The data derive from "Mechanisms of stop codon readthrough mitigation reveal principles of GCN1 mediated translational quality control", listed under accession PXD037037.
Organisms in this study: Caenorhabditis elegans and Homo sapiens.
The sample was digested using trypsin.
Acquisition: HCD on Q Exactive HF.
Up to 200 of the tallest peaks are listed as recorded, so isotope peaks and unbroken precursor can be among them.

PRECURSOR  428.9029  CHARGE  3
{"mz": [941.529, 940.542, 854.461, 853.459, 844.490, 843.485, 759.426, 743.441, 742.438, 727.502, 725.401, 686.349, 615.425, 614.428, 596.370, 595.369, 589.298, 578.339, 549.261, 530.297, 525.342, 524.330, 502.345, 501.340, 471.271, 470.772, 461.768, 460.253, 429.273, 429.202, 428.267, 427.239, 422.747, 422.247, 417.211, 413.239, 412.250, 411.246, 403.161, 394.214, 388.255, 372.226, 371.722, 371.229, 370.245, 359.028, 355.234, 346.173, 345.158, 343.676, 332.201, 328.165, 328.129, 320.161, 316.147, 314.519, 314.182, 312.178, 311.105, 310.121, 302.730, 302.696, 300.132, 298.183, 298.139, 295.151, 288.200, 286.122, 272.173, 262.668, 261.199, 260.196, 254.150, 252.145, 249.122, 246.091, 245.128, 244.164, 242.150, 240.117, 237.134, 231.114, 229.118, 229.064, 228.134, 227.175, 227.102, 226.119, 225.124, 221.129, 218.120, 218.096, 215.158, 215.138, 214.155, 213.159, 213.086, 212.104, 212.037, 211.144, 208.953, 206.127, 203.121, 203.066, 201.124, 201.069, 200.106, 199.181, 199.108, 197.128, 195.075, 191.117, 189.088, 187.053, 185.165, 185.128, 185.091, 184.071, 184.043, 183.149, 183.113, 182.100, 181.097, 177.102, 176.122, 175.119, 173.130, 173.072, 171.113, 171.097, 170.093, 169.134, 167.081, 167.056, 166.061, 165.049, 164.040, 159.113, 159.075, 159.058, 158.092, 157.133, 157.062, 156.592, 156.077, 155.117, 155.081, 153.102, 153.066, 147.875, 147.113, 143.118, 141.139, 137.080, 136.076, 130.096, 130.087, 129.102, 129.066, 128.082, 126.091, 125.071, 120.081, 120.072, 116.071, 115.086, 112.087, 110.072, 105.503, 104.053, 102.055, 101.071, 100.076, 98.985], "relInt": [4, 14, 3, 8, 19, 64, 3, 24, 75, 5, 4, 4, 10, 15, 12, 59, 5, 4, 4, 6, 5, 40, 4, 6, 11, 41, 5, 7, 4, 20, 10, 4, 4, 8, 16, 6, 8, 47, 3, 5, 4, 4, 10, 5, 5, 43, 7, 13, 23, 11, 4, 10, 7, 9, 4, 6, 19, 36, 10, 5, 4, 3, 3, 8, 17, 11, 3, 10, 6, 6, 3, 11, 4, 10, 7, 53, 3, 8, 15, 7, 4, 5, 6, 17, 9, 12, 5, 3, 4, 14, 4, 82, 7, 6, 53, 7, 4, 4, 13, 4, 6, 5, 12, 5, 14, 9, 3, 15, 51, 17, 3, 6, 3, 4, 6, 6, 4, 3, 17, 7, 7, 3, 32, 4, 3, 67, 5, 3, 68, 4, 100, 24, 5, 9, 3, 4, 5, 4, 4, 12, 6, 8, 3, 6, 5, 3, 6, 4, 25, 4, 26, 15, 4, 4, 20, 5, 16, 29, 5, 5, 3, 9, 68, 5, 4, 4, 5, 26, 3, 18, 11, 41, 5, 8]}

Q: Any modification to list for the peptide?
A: Nope.

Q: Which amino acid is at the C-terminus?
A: Arginine, i.e. R.

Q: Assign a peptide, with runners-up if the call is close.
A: NMVPTFALVHR
Est. probability: 0.99

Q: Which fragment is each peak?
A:
104.053: immonium M
110.072: immonium H
112.087: immonium R-NH3
120.081: immonium F
156.592: y2^2+
157.133: AL-CO internal
158.092: y1-NH3
169.134: VP-CO internal
171.113: PT-CO internal
175.119: y1
176.122: y1 isotope
181.097: PT-H2O internal
182.100: PT-H2O internal isotope
185.128: AL internal
185.165: LV-CO internal
197.128: VP internal
199.108: PT internal
203.121: MV-CO internal
206.127: y3^2+
213.159: LV internal
218.096: a2
221.129: TF-CO internal
229.064: b2-NH3
231.114: MV internal
237.134: VH internal
246.091: b2
249.122: TF internal
262.668: y4^2+
295.151: y2-NH3
312.178: y2
314.182: y8^3+
314.519: y8^3+ isotope
320.161: TFA internal
345.158: b3
371.722: y6^2+
372.226: y6^2+ isotope
411.246: y3
412.250: y3 isotope
413.239: y7-H2O^2+
417.211: PTFA internal
422.247: y7^2+
422.747: y7^2+ isotope
461.768: y8-H2O^2+
470.772: y8^2+
471.271: y8^2+ isotope
524.330: y4
530.297: PTFAL internal
578.339: y5-NH3
595.369: y5
596.370: y5 isotope
742.438: y6
743.441: y6 isotope
843.485: y7
844.490: y7 isotope
940.542: y8